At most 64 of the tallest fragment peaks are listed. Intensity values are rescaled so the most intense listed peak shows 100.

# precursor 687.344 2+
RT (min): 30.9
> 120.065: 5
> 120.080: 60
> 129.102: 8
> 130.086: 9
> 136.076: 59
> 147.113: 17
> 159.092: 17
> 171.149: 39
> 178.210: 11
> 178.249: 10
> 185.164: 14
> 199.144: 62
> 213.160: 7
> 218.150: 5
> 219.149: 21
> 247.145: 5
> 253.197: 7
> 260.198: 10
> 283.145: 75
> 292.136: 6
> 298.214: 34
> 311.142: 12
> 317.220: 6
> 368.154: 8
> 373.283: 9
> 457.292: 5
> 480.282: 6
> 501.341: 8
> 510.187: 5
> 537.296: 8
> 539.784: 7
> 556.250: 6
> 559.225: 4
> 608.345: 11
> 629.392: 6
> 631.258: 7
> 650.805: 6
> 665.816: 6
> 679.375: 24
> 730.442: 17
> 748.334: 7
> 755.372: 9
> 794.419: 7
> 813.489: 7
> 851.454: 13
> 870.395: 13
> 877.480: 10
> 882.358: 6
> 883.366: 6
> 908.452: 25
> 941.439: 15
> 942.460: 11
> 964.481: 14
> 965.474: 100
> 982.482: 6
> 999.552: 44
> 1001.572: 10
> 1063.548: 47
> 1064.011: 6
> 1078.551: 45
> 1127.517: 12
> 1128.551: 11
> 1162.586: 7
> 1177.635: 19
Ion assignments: 120.080 (imm F) | 129.102 (y1-H2O) | 130.086 (y1-NH3) | 136.076 (imm Y) | 147.113 (y1) | 260.198 (y2) | 283.145 (a2) | 311.142 (b2) | 368.154 (b3) | 373.283 (y3) | 501.341 (y4) | 629.392 (y5) | 730.442 (y6) | 813.489 (y7-CH4SO) | 877.480 (y7) | 999.552 (y9-CH4SO) | 1063.548 (y9)
Proposed sequence: FYGEM(+15.99)TQQLLK (very strong, 99%)
Elemental formula: C62H96N14O19S | Monoisotopic mass: 1372.6697 Da | Cleavages seen: 9 of 10 | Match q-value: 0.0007 | Source protein: Uncharacterized protein (I4F81_005541, A0ACC3BYM7) | Protein positions: 335-345 | Measured neutral mass: 1372.673 Da | Order not fixed by the main ion series: F1-Y2

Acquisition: The specimen is from Pyropia haitanensis. Protease used: trypsin. Spectra were acquired by HCD fragmentation; the instrument was Orbitrap Fusion Lumos.